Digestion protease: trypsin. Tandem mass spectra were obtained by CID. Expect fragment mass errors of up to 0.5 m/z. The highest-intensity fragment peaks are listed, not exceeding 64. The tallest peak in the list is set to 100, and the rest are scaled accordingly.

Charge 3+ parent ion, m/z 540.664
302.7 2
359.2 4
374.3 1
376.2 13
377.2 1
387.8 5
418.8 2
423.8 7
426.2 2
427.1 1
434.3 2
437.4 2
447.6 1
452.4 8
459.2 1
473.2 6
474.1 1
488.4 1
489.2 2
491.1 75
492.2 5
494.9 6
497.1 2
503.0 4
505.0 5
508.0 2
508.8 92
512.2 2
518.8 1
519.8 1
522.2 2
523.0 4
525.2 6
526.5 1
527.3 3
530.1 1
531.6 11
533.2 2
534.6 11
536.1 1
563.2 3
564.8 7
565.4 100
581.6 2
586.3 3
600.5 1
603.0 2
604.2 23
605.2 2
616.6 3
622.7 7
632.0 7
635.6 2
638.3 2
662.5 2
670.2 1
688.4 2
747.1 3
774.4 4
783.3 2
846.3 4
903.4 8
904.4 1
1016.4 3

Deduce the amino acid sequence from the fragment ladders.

The precursor at m/z 540.664, charge 3+, has a neutral mass of 1618.970 Da.

The y ions, taken from the C-terminus, build up from water plus a proton (19.018):
y1 376.2: +357.2 = K(+229.16)
y2 491.1: +114.9 = D
y3 604.2: +113.1 = L/I
y5 774.4: +170.2 = a gap that could be A + V, or G + L/I
The whole peptide (MH+) lies 845.6 above the last y ion, matching residues not identified by this step

Series: b; read from: N-terminus; start: a proton (1.007):
b ion 747.1: +746.1 = a gap that could be C(+57.02) + K(+229.16), after taking off the terminal +229.16
b ion 846.3: +99.2 = V
b ion 903.4: +57.1 = G
b ion 1016.4: +113.0 = L/I
From the last b ion up to MH+ less water: 585.6 = residues not identified by this step

Together the steps give (746.1 Da)VGLLDK(tmt), with each open stretch written as its mass. Any L could be I.

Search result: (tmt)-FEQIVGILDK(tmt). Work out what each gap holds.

(tmt)-FEQI accounts for the 746.1 gap (calc. 746.417).
Peptide mass: 1618.970 Da (calculated).

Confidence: 99%
Labelled peaks:
y1+: 376.2
y2+: 491.1
y3+: 604.2
y5+: 774.4
y5++: 387.8
y6++: 437.4
b4+: 747.1
b5+: 846.3
b5++: 423.8
b6+: 903.4
b6++: 452.4
b7+: 1016.4
b7++: 508.8
b8++: 565.4
y2-H2O+: 473.2
y3-H2O+: 586.3
prec-H2O+++: 534.6
y2-H2O+ iso1: 474.1
y2+ iso1: 492.2
y3+ iso1: 605.2
b6+ iso1: 904.4